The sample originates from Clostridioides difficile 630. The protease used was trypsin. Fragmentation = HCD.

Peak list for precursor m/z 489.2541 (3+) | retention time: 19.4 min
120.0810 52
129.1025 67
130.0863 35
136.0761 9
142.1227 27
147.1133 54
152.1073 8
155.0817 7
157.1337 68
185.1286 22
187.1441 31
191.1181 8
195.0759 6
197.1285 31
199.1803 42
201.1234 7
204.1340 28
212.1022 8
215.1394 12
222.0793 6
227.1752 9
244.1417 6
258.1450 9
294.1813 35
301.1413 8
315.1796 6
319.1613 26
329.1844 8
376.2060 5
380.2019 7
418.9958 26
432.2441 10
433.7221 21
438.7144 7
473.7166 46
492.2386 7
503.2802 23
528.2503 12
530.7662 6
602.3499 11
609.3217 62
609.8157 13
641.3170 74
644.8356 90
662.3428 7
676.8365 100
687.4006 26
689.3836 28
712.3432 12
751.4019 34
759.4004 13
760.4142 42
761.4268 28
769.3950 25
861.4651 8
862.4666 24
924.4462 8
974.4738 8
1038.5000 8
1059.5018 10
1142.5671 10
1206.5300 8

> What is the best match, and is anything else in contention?
LASRPQGDM[+15.9949]SLFK (prob. 0.98)

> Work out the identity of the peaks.
676.8365 is y12++ | 644.8356 is y12-CH4SO++ | 641.3170 is y11++ | 157.1337 is a2 | 129.1025 is y1-H2O | 609.3217 is y11-CH4SO++ | 147.1133 is y1 | 120.0810 is imm. F | 294.1813 is y2 | 130.0863 is y1-NH3 | 204.1340 is y3++ | 185.1286 is b2 | 1059.5018 is b10 | 1038.5000 is y9 | 315.1796 is ASR internal
Likely interfering peptide: LTASVAIDGK (2+, m/z 487.78): 215.1394 is b2 | 319.1613 is y3 | 432.2441 is y4 | 503.2802 is y5 | 602.3499 is y6 | 689.3836 is y7 | 861.4651 is y9